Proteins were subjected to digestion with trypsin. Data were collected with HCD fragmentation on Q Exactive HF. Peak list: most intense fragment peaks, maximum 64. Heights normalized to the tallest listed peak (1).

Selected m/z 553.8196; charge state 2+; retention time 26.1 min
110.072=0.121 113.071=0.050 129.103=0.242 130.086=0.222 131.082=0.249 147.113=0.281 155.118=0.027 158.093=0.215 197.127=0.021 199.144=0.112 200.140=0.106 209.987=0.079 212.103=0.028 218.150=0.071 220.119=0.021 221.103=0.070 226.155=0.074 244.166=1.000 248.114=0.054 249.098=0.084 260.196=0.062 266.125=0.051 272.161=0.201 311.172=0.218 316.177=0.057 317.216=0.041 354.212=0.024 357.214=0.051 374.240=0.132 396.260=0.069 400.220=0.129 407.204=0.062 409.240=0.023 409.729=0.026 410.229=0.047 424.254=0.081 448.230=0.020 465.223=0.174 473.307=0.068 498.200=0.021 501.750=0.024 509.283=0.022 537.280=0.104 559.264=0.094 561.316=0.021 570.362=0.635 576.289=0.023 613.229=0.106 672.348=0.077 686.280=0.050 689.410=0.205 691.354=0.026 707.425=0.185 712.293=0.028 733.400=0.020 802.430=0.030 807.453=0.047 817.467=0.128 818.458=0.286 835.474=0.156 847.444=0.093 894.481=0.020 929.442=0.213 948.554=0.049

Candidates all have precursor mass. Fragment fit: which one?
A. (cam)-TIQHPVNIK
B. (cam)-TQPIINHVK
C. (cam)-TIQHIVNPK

Chosen: A ((cam)-TIQHPVNIK).

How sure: 90%
Peaks accounted for: y1 (147.113) | y2 (260.196) | y3 (374.240) | y4 (473.307) | y5 (570.362) | y6 (707.425) | y6 2+ (354.212) | y7 (835.474) | y8 (948.554) | b2 (272.161) | b3 (400.220) | b4 (537.280) | b6 (733.400) | b7 (847.444) | y1-H2O (129.103) | y1-NH3 (130.086) | y3-NH3 (357.214) | y7-NH3 (818.458) | y7-NH3 2+ (409.729) | a1 (131.082) | a2 (244.166) | a4 (509.283) | internal-PV (197.127) | internal-QH (266.125) | internal-PVN (311.172) | internal-PVNI (424.254) | internal-HPVN (448.230) | immonium H (110.072)